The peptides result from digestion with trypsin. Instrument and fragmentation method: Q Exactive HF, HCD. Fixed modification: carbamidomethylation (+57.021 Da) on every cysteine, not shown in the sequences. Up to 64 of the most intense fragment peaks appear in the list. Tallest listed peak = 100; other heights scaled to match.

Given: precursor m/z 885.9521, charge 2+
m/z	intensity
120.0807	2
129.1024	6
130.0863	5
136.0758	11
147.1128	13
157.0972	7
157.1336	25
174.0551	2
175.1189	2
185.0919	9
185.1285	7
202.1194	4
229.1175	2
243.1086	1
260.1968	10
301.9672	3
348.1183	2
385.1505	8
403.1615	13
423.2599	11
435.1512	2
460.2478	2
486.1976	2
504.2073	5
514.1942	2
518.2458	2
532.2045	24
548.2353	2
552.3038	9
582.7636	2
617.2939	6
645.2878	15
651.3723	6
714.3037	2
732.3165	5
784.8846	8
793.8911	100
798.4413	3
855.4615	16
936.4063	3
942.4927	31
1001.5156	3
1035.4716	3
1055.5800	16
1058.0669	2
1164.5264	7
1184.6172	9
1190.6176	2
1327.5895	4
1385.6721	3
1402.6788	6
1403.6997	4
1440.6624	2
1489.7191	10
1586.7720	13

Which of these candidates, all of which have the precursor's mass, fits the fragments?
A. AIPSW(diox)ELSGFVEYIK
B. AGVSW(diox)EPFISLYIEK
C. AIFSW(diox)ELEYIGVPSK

Best fit: A
Number of matched b and y ions: 15 for A, 2 for B and 4 for C.

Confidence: good
Peak annotations: 120.08 immonium F | 129.10 y1-H2O | 130.09 y1-NH3 | 136.08 immonium Y | 147.11 y1 | 157.10 internal PS-CO | 157.13 a2 | 185.09 internal PS | 185.13 b2 | 229.12 internal VE | 260.20 y2 | 348.12 internal W(diox)E | 385.15 internal PSW(diox)-H2O | 403.16 internal PSW(diox) | 423.26 y3 | 435.15 internal SW(diox)E | 532.20 internal PSW(diox)E | 548.24 internal SW(diox)EL | 552.30 y4 | 645.29 internal PSW(diox)EL | 651.37 y5 | 732.32 internal PSW(diox)ELS | 784.88 y13-H2O++ | 793.89 y13++ | 798.44 y6 | 855.46 y7 | 942.49 y8 | 1055.58 y9 | 1184.62 y10 | 1385.67 y11-NH3 | 1402.68 y11 | 1489.72 y12 | 1586.77 y13